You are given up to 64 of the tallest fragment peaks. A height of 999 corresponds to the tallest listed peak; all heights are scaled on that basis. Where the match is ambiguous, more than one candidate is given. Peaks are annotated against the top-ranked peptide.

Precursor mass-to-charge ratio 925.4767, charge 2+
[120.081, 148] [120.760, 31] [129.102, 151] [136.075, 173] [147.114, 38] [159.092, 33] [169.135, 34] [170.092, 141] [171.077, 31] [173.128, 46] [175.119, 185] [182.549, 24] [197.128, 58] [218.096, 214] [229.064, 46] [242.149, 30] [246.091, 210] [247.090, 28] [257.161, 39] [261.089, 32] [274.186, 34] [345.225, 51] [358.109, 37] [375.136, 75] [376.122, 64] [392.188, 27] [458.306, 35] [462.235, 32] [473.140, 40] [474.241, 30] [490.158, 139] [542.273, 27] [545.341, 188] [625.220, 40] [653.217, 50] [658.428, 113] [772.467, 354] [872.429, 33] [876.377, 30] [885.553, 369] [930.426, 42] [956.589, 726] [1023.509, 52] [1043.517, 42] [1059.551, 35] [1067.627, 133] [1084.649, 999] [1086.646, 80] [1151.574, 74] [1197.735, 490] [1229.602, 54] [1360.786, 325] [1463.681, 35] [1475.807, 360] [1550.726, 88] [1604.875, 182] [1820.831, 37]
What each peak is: {"y(1)+": 175.119, "y(2)+": 274.186, "y(3)+": 345.225, "y(4)+": 458.306, "y(5)+": 545.341, "y(6)+": 658.428, "y(7)+": 772.467, "y(8)+": 885.553, "y(9)+": 956.589, "y(10)+": 1084.649, "y(11)+": 1197.735, "y(12)+": 1360.786, "y(13)+": 1475.807, "y(14)+": 1604.875, "b(2)+": 246.091, "b(3)+": 375.136, "b(4)+": 490.158, "b(5)+": 653.217, "y(2)-NH3+": 257.161, "y(10)-NH3+": 1067.627, "b(2)-NH3+": 229.064, "b(3)-NH3+": 358.109, "b(4)-NH3+": 473.140, "a(2)+": 218.096, "int. LQ": 242.149, "int. ME": 261.089, "imm(Y)": 136.075}
Interpretation: NMEDYLQALNISLAVR [high]
Mods: none | Formula: C80H132N22O26S | Theoretical neutral mass: 1848.9404 Da | Matched intensity: 78% | Bond coverage: 14 of 15 | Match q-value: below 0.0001 | Organism: Homo sapiens

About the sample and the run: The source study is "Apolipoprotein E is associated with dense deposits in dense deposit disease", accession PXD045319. Origin (species): Homo sapiens. Sample details: material: laser-microdissected glomeruli (FFPE kidney biopsy). Protease: trypsin.